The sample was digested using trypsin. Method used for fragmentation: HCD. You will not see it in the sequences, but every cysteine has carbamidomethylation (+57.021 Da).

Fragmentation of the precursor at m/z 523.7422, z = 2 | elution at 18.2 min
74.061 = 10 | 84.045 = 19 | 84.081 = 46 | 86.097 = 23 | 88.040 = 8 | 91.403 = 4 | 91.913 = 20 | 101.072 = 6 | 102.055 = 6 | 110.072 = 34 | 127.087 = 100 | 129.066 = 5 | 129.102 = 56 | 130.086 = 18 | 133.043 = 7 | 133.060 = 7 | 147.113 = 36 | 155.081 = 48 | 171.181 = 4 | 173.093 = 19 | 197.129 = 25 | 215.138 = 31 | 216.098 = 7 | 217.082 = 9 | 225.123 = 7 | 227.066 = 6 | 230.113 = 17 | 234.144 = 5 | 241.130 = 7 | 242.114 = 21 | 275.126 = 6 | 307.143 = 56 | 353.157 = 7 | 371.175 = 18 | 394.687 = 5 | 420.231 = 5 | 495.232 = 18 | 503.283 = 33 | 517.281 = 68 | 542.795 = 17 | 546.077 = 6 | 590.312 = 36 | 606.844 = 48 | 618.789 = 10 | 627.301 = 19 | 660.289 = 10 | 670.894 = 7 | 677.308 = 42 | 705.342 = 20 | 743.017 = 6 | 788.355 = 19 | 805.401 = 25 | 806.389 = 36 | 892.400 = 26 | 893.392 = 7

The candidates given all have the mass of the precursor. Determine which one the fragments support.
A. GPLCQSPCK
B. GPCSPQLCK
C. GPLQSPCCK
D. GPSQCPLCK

D. Totals of matched b and y ions: 5 for A, 6 for B, 5 for C and 9 for D.

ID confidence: high, 99%
Ions assigned: 84.045 is immonium Q-17, 84.081 is immonium K-17, 86.097 is immonium L/I, 101.072 is immonium Q, 127.087 is a2, 129.102 is y1-18, 130.086 is y1-17, 133.043 is immonium C(cam), 147.113 is y1, 155.081 is b2, 216.098 is internal SQ, 242.114 is b3, 307.143 is y2, 371.175 is internal CPL, 420.231 is y3, 495.232 is y8^2+, 517.281 is y4, 660.289 is y5-17, 677.308 is y5, 892.400 is y7